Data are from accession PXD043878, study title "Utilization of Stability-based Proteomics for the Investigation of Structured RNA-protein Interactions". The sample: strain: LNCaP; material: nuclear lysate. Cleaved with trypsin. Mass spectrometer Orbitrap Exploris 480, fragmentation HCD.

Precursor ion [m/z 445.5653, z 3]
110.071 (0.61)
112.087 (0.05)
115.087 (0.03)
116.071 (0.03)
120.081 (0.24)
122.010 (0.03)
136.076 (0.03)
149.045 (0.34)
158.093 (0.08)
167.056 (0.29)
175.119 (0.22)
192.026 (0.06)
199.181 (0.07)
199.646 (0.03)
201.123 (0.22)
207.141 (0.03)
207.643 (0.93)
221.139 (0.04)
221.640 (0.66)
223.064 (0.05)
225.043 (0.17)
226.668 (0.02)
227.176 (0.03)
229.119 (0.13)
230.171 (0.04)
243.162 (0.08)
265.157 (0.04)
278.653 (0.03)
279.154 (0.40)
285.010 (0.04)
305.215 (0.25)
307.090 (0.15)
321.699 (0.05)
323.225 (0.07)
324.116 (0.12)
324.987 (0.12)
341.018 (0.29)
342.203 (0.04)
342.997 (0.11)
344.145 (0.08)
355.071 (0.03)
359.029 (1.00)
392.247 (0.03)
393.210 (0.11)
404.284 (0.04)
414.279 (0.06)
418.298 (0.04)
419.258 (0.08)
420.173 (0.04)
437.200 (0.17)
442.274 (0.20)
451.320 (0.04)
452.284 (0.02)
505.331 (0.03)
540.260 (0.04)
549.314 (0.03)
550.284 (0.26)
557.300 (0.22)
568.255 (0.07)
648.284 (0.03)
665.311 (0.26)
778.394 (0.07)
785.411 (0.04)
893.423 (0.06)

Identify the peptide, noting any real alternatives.
1. (tmtpro)-HDLDLIC(mmts)R	secure, 99%

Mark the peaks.
- 110.071: imm(H)
- 112.087: imm(R-NH3)
- 158.093: y1-NH3+
- 175.119: y1+
- 199.181: int(LI-CO)
- 201.123: int(DL-CO)
- 221.640: b1++
- 227.176: int(LI)
- 229.119: int(DL)
- 279.154: b2++
- 305.215: cleaved tag
- 307.090: y2-NH3+
- 324.116: y2+
- 342.203: int(LDL)
- 344.145: int(DLD)
- 393.210: b4++
- 414.279: a1+
- 420.173: y3-NH3+
- 437.200: y3+
- 442.274: b1+
- 550.284: y4+
- 557.300: b2+
- 648.284: y5-NH3+
- 665.311: y5+
- 778.394: y6+
- 785.411: b4+
- 893.423: y7+

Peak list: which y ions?
y1, y2, y3, y4, y5, y6 and y7.

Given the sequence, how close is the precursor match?
m/z (calc) = 445.5675; error = -5.0 ppm.

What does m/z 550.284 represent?
m/z 550.284 is labelled y4+, which refers to the last 4 residues (LICR), charge 1+.